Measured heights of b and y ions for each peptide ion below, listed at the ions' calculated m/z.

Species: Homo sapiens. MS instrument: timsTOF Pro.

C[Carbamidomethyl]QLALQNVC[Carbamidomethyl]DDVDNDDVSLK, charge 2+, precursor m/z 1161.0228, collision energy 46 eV
347.2289 483 y3
473.2177 999 b4
586.3018 382 b5
828.4033 67 b7
905.4211 603 y8
927.4717 375 b8
1607.6853 718 y14

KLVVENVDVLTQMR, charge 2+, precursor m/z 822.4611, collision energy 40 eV
341.2547 999 b3
434.2180 483 y3
535.2657 548 y4
569.3657 444 b5
648.3497 555 y5
683.4086 771 b6
747.4182 438 y6
782.4771 581 b7
862.4451 614 y7
897.5040 829 b8
961.5135 385 y8
1075.5564 229 y9
1109.6565 196 b10
1204.5990 914 y10
1303.6675 548 y11
1515.8199 176 y13

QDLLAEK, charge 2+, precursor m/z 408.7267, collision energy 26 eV
276.1554 578 y2
347.1925 999 y3
357.1768 968 b3
460.2766 478 y4
573.3607 459 y5
688.3876 452 y6

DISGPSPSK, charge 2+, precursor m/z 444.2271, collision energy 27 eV
234.1448 225 y2
316.1503 254 b3
331.1976 206 y3
418.2296 254 y4
515.2824 488 y5
557.2566 393 b6
572.3038 32 y6
659.3359 999 y7

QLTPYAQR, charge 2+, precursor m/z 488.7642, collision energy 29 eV
343.1976 54 b3
537.2780 819 y4
634.3307 999 y5
735.3784 389 y6
848.4625 389 y7

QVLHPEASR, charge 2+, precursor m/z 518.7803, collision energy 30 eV
228.1343 295 b2
333.1881 133 y3
341.2183 117 b3
462.2307 82 y4
559.2834 999 y5
696.3423 129 y6
809.4265 82 y7
908.4948 148 y8

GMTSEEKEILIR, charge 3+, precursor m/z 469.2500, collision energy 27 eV
288.2030 261 y2
386.2580 999 y6 2+
446.6895 469 b8 2+
450.7793 831 y7 2+
514.3712 496 y4
558.8166 986 y9 2+
609.3405 718 y10 2+
643.4138 630 y5
771.5087 644 y6
892.3717 396 b8
900.5513 255 y7
1005.4557 369 b9
1029.5939 355 y8

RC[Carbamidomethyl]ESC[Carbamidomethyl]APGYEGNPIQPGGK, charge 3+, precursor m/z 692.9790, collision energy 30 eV
261.1557 472 y3
358.2085 999 y4
459.6815 681 b8 2+
486.2671 432 y5
541.2131 467 b9 2+
657.3279 507 y13 2+
691.2666 701 b12 2+
692.8464 129 y14 2+
693.2443 482 b5
696.4039 984 y7
739.7930 586 b13 2+
764.2814 785 b6
810.4468 318 y8
860.3643 353 b15 2+
867.4683 283 y9
918.3557 412 b8
996.5109 383 y10
1081.4189 189 b9

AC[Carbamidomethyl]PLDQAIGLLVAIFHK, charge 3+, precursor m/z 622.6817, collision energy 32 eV
544.3242 999 y4
615.3613 429 y5
655.4032 679 y12 2+
685.2974 295 b6
714.4297 954 y6
756.3345 403 b7
817.9850 500 y15 2+
827.5138 909 y7
926.4400 474 b9
940.5978 327 y8
997.6193 391 y9
1039.5240 122 b10
1110.7034 243 y10
1181.7405 320 y11

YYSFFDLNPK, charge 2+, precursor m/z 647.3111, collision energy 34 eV
327.1339 691 b2
358.2085 432 y3
414.1660 529 b3
471.2926 967 y4
586.3195 508 y5
708.3028 146 b5
733.3879 999 y6
880.4564 464 y7
936.4138 243 b7
967.4883 745 y8
1130.5516 367 y9

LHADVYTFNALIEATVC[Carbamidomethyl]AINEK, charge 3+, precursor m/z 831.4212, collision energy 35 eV
390.1983 401 y3
437.2143 266 b4
503.2824 285 y4
531.2562 770 b9 2+
536.2827 299 b5
566.7747 369 b10 2+
567.7766 658 y10 2+
623.3168 327 b11 2+
624.3187 560 y11 2+
679.8588 271 b12 2+
699.3461 607 b6
734.3502 551 y6
744.3801 523 b13 2+
779.8986 471 b14 2+
800.3937 285 b7
830.4225 458 b15 2+
833.4186 556 y7
879.9567 593 b16 2+
934.4662 434 y8
947.4622 247 b8
1005.5034 999 y9
1061.5051 107 b9
1132.5422 229 b10
1134.5459 453 y10
1245.6262 42 b11
1358.7103 486 b12
1360.7141 219 y12

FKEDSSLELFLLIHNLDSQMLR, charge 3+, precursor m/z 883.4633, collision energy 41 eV
276.1707 729 b2
405.2133 864 b3
520.2402 849 b4
557.2771 871 y9 2+
598.7953 879 b10 2+
607.2722 924 b5
634.3341 458 y5
655.3373 901 b11 2+
694.3043 834 b6
749.3610 661 y6
800.4374 639 y13 2+
836.9509 961 b14 2+
862.4451 616 y7
921.5007 804 y15 2+
936.4309 556 b8
976.4880 631 y8
978.0428 946 y16 2+
1021.5588 616 y17 2+
1049.5150 308 b9
1051.5438 999 b18 2+
1065.0748 165 y18 2+
1113.5470 533 y9
1122.5883 496 y19 2+
1187.1096 593 y20 2+
1196.5834 68 b10
1226.6310 466 y10
1251.1571 616 y21 2+
1309.6675 308 b11
1339.7151 586 y11

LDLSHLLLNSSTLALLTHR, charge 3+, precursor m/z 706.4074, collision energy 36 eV
263.6584 587 y4 2+
413.2256 430 y3
526.3096 337 y4
549.8170 331 y10 2+
566.2933 587 b5
639.3937 412 y5
647.8537 569 b12 2+
679.3774 192 b6
710.4308 656 y6
739.9143 447 b14 2+
792.4614 656 b7
823.5148 616 y7
905.5455 447 b8
924.5625 453 y8
1011.5945 999 y9
1098.6266 459 y10
1193.6525 424 b11
1294.7002 256 b12
1478.8213 366 b14